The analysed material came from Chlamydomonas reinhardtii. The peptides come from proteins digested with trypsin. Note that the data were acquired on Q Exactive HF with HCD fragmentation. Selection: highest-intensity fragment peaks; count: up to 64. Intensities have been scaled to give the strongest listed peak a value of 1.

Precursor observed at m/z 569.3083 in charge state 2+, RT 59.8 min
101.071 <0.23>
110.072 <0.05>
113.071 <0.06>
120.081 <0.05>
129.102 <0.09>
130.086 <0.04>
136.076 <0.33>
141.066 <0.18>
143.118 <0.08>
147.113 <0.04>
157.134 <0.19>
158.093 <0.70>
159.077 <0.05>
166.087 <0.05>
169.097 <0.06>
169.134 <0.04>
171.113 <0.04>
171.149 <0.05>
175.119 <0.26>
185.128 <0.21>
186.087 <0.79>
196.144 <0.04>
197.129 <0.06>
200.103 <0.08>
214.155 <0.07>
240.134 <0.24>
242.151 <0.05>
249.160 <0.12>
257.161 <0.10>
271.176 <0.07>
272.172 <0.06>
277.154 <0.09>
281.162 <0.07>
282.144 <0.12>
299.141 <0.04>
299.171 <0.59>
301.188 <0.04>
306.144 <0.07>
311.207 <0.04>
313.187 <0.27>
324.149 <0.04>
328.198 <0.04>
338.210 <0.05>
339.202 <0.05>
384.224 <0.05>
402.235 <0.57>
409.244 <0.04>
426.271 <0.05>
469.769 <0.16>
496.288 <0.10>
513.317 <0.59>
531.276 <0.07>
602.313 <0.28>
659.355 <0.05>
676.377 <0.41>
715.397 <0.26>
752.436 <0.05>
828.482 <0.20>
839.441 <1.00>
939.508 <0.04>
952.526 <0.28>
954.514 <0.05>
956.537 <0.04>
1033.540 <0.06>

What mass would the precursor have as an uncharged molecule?
A neutral mass of 1136.602 Da follows from (m/z − 1.00728) × 2.

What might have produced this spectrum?
NAIYYPAAVR
P(correct): 99%

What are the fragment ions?
136.076 = immonium Y | 143.118 = int(AV-CO) | 157.134 = int(AI-CO) | 158.093 = a2 | 169.097 = int(PA) | 171.113 = int(AV) | 175.119 = y1 | 185.128 = int(AI) | 186.087 = b2 | 240.134 = int(PAA) | 242.151 = int(AAV) | 249.160 = int(IY-CO) | 257.161 = y5^2 | 271.176 = a3 | 277.154 = int(IY) | 281.162 = b3-H2O | 282.144 = b3-NH3 | 299.171 = b3 | 328.198 = y3-NH3 | 339.202 = int(PAAV) | 496.288 = y5-NH3 | 513.317 = y5 | 659.355 = y6-NH3 | 676.377 = y6 | 839.441 = y7 | 952.526 = y8

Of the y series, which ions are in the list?
y1, y5, y6, y7 and y8.

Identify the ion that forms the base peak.
m/z 839.441 is y7: the last 7 residues (YYPAAVR), charge 1+.

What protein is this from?
Nuclear gene (Q39605), residues 275 to 284 (shared; other genes: 1).